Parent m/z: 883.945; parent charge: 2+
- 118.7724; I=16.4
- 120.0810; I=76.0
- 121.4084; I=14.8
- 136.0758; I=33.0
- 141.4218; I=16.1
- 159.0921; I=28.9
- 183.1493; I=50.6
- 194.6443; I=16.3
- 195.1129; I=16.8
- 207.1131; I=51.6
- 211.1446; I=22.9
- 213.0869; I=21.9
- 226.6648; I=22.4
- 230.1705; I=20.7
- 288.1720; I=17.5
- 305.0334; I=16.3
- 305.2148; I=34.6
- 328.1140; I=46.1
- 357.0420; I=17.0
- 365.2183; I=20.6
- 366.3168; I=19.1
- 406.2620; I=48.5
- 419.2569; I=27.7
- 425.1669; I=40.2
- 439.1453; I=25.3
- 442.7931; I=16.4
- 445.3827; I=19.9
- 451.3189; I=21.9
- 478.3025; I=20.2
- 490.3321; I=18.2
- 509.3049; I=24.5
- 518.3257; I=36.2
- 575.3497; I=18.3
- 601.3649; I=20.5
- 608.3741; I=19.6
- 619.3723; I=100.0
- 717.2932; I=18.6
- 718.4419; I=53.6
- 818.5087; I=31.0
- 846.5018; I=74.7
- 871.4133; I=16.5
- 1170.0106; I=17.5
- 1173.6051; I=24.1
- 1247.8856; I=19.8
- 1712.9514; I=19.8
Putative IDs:
- (+304.21)-NVTVQPDDPISFM, probability 99%
Modified residues: a TMTpro tag on the N-terminus
Calculated monoisotopic mass: 1765.8881 Da
Source protein: Coatomer subunit beta (COPB1, P53618)
Protein positions: 662-674
Organism: Homo sapiens
Neutral mass: 1765.875 Da
Peak assignments:
120.08,immonium F
305.21,cleaved tag
328.11,int. PDD
419.26,b1
425.17,int. PDDP
490.33,a2
518.33,b2
601.36,b3-H2O
619.37,b3
718.44,b4
818.51,a5
846.50,b5
1173.61,b8

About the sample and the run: Sample from Homo sapiens. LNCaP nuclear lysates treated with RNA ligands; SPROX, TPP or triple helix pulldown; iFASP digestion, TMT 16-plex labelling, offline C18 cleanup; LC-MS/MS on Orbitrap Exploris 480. Experimental condition: strain: LNCaP; material: nuclear lysate. Digestion: trypsin. Data were collected with HCD fragmentation on Orbitrap Exploris 480.